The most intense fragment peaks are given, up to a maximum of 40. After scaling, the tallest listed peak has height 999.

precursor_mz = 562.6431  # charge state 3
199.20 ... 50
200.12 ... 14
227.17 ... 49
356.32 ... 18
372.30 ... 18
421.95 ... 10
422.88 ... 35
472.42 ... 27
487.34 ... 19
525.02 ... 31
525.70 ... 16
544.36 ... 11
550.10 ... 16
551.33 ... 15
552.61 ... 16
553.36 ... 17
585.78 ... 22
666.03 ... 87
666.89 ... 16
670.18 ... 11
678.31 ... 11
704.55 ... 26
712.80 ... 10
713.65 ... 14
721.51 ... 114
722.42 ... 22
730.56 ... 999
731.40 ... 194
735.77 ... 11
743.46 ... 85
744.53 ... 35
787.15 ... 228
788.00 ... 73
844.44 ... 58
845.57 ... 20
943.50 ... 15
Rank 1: ILEC[+57.0215]NLVTPEELKK
Conf.: 0.99
Theoretical neutral mass: 1684.9070 Da | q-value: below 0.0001 | Precursor neutral mass: 1684.907 Da
Fragment annotation:
m/z 844.44: y7
m/z 422.88: y7++
m/z 666.03: y11++
m/z 730.56: y12++
m/z 787.15: y13++
m/z 525.02: y13+++
m/z 227.17: b2
m/z 721.51: y12-H2O++
m/z 199.20: a2
m/z 743.46: y6 or b6
m/z 845.57: y7 iso1

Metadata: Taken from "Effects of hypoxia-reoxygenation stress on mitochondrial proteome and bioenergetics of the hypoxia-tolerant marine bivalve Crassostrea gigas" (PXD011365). Sample origin: Magallana gigas. Sample details: material: gill mitochondria; extract: phosphoprotein-enriched mitochondrial proteins. The digestion used trypsin. Fragments were measured at unit resolution, so match them within 0.5 m/z.